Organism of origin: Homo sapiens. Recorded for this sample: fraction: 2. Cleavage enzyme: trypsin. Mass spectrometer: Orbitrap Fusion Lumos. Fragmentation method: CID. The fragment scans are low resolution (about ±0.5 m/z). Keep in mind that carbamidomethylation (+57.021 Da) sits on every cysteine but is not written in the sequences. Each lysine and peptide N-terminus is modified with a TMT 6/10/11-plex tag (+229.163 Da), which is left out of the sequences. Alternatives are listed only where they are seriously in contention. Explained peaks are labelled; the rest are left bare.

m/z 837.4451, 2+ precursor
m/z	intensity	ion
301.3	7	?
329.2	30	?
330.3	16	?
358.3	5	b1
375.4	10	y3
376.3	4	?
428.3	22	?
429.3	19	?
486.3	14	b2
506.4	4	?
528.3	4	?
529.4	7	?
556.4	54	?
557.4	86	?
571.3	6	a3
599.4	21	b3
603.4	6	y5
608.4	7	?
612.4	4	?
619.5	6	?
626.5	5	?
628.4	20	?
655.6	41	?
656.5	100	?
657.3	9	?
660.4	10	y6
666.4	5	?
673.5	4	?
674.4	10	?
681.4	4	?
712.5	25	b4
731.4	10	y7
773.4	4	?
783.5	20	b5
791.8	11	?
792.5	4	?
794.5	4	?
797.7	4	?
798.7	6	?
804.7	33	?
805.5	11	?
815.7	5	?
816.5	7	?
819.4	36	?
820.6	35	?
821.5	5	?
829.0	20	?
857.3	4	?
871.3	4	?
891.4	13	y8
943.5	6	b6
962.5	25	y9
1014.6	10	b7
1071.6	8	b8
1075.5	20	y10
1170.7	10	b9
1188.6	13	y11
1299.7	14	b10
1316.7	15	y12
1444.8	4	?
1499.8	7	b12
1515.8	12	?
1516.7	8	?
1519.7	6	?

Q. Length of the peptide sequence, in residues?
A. Residue count: 13.

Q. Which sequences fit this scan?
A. QQLLACAGVEAER, confident, 99%

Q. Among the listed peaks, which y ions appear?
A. y3, y5, y6, y7, y8, y9, y10, y11 and y12.

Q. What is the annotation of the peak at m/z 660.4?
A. m/z 660.4, ion y6, the last 6 residues (GVEAER), charge 1+.